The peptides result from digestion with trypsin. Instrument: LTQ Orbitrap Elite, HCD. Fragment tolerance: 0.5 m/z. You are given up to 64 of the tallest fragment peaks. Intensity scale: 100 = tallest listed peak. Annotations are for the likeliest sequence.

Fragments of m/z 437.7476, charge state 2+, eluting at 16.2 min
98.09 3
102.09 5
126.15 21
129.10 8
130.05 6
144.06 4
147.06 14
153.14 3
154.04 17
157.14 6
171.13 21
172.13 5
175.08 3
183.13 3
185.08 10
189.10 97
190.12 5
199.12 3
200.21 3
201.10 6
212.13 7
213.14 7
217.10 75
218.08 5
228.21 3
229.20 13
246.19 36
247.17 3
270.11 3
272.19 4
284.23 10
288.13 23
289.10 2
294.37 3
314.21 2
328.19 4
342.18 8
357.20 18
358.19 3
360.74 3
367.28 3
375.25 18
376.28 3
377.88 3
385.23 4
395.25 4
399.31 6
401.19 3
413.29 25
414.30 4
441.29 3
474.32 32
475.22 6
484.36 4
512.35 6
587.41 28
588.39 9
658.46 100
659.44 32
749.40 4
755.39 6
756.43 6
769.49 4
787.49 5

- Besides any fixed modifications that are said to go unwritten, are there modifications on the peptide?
  The answer is no.

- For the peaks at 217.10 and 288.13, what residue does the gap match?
  gap=71.03; residue=alanine (A); residue mass=71.04

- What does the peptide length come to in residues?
  Residues: 8.

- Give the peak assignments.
  129.10 -> y1-H2O+; 147.06 -> y1+; 189.10 -> a2+; 199.12 -> b2-H2O+; 217.10 -> b2+; 228.21 -> y2-H2O+; 229.20 -> y2-NH3+; 246.19 -> y2+; 270.11 -> b3-H2O+; 288.13 -> b3+; 357.20 -> y3-H2O+; 375.25 -> y3+; 376.28 -> y3+ isotope; 401.19 -> b4+; 474.32 -> y4+; 475.22 -> y4+ isotope; 587.41 -> y5+; 588.39 -> y5+ isotope; 658.46 -> y6+; 659.44 -> y6+ isotope; 769.49 -> y7-H2O+; 787.49 -> y7+

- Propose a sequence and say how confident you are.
  #1 SEALVEVK (almost certain)

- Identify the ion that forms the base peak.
  m/z 658.46 is due to y6+, that is, the last 6 residues (ALVEVK), charge 1+.

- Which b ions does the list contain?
  b2, b3 and b4.